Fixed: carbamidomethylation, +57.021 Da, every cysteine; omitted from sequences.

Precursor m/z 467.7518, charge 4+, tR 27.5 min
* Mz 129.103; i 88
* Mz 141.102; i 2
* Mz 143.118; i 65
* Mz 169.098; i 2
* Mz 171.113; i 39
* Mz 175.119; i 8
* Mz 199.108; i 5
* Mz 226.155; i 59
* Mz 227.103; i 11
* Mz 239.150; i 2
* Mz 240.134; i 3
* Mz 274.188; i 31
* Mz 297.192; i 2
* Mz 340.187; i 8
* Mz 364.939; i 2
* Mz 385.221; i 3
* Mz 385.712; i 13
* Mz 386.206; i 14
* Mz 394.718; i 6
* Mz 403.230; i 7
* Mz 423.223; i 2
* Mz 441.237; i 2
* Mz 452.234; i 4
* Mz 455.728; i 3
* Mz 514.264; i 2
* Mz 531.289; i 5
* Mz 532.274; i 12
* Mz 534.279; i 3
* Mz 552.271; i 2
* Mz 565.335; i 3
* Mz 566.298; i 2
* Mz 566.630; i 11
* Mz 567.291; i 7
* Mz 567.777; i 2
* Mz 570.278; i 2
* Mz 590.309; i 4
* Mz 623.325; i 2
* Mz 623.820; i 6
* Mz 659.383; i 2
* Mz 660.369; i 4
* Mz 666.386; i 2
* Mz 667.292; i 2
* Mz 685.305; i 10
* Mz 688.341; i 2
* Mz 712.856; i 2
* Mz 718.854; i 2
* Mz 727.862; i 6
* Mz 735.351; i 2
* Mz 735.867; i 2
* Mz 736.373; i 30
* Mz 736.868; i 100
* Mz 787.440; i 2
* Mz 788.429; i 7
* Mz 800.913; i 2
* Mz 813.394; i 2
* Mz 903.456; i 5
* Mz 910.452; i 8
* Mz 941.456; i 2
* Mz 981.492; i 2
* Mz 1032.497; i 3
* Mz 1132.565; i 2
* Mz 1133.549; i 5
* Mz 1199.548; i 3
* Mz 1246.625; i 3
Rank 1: VAPKPELTEDQKQ(deam)EVR
Confidence: likely, 70%
Also possible: VAPKPELTEDQ(deam)KQEVR - long shot, 25%
The peaks do not settle the modification site.
Protein: Centrin-1 (CETN1, Q12798); Organism: Homo sapiens; Neutral mass: 1866.978 Da
Identified fragments for the leading candidate: internal AP-CO at 141.102 | a2 at 143.118 | internal AP at 169.098 | b2 at 171.113 | y1 at 175.119 | internal PE-CO at 199.108 | internal PK at 226.155 | internal PE at 227.103 | y2 at 274.188 | internal APK at 297.192 | internal PEL at 340.187 | y3-H2O at 385.221 | y6-H2O(2+) at 385.712 | y3-NH3 at 386.206 | y6(2+) at 394.718 | y3 at 403.230 | internal PELT at 441.237 | y7(2+) at 452.234 | y4-H2O at 514.264 | y4 at 532.274 | y13(3+) at 534.279 | internal PKPEL at 565.335 | y14(3+) at 566.630 | internal PELTE at 570.278 | y15(3+) at 590.309 | y10(2+) at 623.820 | y5 at 660.369 | internal PKPELT at 666.386 | internal PELTED at 685.305 | y11(2+) at 688.341 | y12-H2O(2+) at 727.862 | y12(2+) at 736.868 | y6 at 788.429 | y13(2+) at 800.913 | y7 at 903.456 | y8 at 1032.497 | y9 at 1133.549 | y10 at 1246.625

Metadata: The specimen is from Homo sapiens. The digest was prepared with trypsin. The method of fragmentation was HCD.